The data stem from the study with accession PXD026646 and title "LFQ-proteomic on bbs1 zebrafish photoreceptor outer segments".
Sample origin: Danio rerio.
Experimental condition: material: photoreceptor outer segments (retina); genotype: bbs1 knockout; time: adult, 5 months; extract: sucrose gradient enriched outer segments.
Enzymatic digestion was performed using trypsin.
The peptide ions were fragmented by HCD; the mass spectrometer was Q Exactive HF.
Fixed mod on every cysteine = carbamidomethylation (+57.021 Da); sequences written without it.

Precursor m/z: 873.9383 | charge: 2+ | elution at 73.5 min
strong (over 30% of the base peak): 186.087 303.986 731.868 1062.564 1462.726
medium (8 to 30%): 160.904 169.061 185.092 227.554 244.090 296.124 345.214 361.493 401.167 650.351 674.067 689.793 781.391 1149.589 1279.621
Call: ANVPSESPAMIFGTPTK
Estimated confidence: strong
Modifications: none | Molecular formula: C77H123N19O25S | Monoisotopic mass: 1745.8658 Da | Protein: Cytochrome c oxidase subunit 7A2-like, mitochondrial (cox7a2l, Q7SXI1) | Species: Danio rerio | Residues the ladder does not order: A1-N2, P4-E6, P8-I11, F12-T14, P15-K17
Labelled peaks: b2-NH3 at 169.061, PS internal at 185.092, b2 at 186.087, y3 at 345.214, PSES internal at 401.167, y6 at 650.351, y14 2+ at 731.868, y10 at 1062.564, y11 at 1149.589, y14 at 1462.726